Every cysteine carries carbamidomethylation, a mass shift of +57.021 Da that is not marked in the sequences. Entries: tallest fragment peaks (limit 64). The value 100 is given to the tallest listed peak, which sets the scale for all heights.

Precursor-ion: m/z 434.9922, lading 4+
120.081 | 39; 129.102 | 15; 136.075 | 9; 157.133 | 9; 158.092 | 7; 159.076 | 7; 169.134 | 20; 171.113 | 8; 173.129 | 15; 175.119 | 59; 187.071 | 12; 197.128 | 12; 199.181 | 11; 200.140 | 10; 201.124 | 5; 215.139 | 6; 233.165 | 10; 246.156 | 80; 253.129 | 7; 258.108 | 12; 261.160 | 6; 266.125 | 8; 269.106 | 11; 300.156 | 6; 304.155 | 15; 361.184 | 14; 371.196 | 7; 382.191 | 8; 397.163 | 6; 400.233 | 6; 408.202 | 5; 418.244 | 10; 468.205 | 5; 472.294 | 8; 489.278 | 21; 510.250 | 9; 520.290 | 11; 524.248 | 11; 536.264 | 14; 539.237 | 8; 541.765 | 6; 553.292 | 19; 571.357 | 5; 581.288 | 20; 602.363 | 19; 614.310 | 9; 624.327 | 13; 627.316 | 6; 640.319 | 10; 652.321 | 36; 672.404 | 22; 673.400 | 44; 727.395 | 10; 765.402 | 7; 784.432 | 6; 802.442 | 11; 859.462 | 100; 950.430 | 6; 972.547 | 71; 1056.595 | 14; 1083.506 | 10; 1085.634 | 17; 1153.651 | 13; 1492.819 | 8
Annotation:
  175.119 y1
  246.156 y2
  361.184 y3
  489.278 y4
  602.363 y5
  673.400 y6
  802.442 y7
  859.462 y8
  972.547 y9
  1085.634 y10
  1492.819 y14
  382.191 b3
  510.250 b4
  581.288 b5
  652.321 b6
  765.402 b7
  158.092 y1-NH3
  784.432 y7-H2O
  553.292 a5
  624.327 a6
  159.076 internal GE-CO
  171.113 internal LG
  187.071 internal GE
  258.108 internal GEA
  266.125 internal HQ
  269.106 internal MH
  300.156 internal LGE
  397.163 internal MHQ
  408.202 internal HQAA
  468.205 internal MHQA
Possible identities:
1) LMHQAALLGEALKDAR (prob. 99%)
Modifications: none
Molecular formula: C75H129N23O22S
Explained intensity: 63%
Bond coverage: 14 of 15
Protein: thioredoxin-disulfide reductase (NADPH) (NEMVEDRAFT_v1g188544, A7SDH7)
Observed mass: 1735.940 Da

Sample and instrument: Source species: Nematostella vectensis. Protein digestion was performed with trypsin. Instrument: Q Exactive. Peaks come from MaxQuant's processed lists, in which most multiply charged fragments are given as 1+.